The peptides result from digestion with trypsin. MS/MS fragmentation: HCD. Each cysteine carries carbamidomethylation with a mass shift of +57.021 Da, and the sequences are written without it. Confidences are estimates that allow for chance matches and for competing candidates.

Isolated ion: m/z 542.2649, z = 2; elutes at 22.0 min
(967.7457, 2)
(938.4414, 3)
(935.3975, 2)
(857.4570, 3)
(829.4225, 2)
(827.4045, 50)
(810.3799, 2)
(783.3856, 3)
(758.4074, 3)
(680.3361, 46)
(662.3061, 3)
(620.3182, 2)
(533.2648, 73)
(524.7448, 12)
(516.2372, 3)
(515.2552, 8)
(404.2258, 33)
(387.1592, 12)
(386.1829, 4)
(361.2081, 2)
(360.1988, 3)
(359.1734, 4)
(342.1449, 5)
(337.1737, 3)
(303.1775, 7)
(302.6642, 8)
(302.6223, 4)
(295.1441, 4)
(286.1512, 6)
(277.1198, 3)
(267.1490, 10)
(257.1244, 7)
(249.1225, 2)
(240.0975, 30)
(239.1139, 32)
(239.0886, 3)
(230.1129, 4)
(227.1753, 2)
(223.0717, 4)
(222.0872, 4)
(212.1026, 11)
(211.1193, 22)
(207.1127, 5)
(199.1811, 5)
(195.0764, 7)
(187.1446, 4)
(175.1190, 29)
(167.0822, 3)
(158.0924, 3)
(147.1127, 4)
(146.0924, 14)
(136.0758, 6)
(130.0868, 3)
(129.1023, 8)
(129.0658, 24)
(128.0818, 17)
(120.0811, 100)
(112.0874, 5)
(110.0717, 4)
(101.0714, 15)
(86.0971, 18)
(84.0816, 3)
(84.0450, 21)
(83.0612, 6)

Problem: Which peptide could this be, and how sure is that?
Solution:
* QQFFETQR [99%]

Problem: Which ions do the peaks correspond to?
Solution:
175.12	y1 +R
303.18	y2 +Q
404.23	y3 +T
533.26	y4 +E
680.34	y5 +F
827.40	y6 +F
257.12	b2 +QQ
158.09	y1-NH3
286.15	y2-NH3
515.26	y4-H2O
516.24	y4-NH3
810.38	y6-NH3
938.44	y7-NH3
239.11	b2-H2O
240.10	b2-NH3
386.18	b3-H2O
101.07	a1
212.10	internal-TQ-H2O
230.11	internal-TQ
249.12	internal-FE-CO
267.15	internal-FF-CO
277.12	internal-FE
295.14	internal-FF
84.05	immonium E-H2O
112.09	immonium R-NH3
120.08	immonium F

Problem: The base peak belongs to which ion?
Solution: It is immonium F at m/z 120.0811: the immonium ion of phenylalanine.